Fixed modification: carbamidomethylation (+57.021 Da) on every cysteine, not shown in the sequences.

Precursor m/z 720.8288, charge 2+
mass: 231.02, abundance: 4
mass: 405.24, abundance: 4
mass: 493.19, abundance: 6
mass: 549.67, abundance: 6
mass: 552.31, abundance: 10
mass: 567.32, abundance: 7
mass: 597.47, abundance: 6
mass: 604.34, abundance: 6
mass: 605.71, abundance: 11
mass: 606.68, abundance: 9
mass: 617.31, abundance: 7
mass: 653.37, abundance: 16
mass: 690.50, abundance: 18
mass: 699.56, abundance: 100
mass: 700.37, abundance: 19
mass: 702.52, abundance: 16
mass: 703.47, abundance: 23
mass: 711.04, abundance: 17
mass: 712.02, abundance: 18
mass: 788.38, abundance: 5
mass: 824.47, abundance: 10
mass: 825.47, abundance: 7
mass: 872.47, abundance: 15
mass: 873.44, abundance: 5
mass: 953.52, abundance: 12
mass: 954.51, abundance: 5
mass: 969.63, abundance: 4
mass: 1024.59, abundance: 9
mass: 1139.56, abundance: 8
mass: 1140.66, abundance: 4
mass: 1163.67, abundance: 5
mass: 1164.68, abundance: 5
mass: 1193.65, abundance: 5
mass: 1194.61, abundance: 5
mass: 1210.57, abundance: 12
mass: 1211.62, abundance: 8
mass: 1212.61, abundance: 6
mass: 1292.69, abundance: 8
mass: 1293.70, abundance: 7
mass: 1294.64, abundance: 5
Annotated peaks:
| m/z | ion |
|---|---|
| 405.24 | y3 |
| 552.31 | y4 |
| 653.37 | y5 |
| 824.47 | y6 |
| 953.52 | y7 |
| 1024.59 | y8 |
| 1139.56 | y9 |
| 1210.57 | y10 |
| 605.71 | y10(2+) |
| 231.02 | b2 |
| 617.31 | b6 |
| 788.38 | b7 |
| 1294.64 | b11 |
| 1193.65 | y10-NH3 |
| 872.47 | b8-NH3 |
| 712.02 | parent-H2O(2+) |
| 825.47 | y6 M+1 |
| 873.44 | b8-NH3 M+1 |
| 954.51 | y7 M+1 |
| 1140.66 | y9 M+1 |
| 1211.62 | y10 M+1 |
Interpretation: TEADAEK[+43.0058]TFEEK, probability 0.90
Precursor error: +1.0 ppm | Explained intensity: 40% | Cleavages seen: 9 of 11 | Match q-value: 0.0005 | From protein: Nucleolin (NCL, P19338) | Position in protein: 438-449 | Organism: Homo sapiens | Order not shown by the fragments: T1-E2

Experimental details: The study's record names Homo sapiens and Mus musculus. Digested with trypsin. Expect fragment mass errors of up to 0.5 m/z.